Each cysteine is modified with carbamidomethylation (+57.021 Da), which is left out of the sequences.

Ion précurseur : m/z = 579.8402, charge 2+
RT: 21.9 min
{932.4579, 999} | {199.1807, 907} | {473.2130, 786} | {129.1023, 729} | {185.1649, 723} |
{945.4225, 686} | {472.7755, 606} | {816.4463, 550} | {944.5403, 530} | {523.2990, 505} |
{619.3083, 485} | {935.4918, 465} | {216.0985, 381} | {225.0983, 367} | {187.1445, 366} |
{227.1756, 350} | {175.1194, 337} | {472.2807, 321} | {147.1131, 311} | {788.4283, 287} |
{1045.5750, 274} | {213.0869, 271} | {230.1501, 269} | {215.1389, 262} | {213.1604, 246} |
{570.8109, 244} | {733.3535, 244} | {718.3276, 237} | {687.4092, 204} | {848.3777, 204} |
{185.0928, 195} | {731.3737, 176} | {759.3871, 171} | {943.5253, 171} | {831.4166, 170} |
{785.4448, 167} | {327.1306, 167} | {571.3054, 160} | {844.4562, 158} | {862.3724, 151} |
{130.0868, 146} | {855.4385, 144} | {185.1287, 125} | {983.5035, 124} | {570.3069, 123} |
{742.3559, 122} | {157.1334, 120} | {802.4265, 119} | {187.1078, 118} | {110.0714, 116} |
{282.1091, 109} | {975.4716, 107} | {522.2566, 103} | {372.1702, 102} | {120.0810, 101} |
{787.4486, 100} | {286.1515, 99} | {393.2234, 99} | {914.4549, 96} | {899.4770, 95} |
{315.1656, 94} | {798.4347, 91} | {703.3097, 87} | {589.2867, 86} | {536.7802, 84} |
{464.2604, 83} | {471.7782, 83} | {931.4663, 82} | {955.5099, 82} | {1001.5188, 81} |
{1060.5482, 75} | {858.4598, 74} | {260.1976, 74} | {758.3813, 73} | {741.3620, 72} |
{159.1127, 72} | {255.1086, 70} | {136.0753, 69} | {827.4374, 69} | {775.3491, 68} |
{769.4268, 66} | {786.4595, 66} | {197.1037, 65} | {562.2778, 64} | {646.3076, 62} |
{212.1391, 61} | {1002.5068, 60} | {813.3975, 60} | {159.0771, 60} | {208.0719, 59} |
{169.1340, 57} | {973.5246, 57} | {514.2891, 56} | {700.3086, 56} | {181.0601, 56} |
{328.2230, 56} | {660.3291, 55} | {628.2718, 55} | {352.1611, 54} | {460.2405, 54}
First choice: ITKEELNALK - 0.98
PTMs: none
Elemental formula: C51H91N13O17
Cleavages seen: 6 of 9
Protein: Leucine-rich repeat flightless-interacting protein 1 (Lrrfip1, Q3UZ39)
Protein positions: 224-233
Neutral mass: 1157.666 Da
Order not fixed by the main ion series: E5-A8
Peak annotations:
147.1131: y1
260.1976: y2
687.4092: y6
816.4463: y7
944.5403: y8
472.7755: y8 2+
1045.5750: y9
523.2990: y9 2+
215.1389: b2
472.2807: b4
899.4770: b8
129.1023: y1-H2O
130.0868: y1-NH3
798.4347: y7-H2O
464.2604: y8-NH3 2+
514.2891: y9-H2O 2+
187.1445: a2

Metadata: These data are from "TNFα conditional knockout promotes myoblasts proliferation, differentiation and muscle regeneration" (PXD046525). Sample species: Mus musculus. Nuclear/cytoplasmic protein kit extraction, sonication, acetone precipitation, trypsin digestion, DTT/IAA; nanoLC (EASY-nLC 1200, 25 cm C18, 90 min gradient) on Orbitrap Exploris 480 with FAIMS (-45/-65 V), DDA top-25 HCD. Sample conditions: material: primary myoblasts; genotype: floxed control (Tnf flox); time: 2 days differentiation; extract: cytoplasmic protein fraction. Digestion was done with trypsin. Acquisition: HCD on Orbitrap Exploris 480.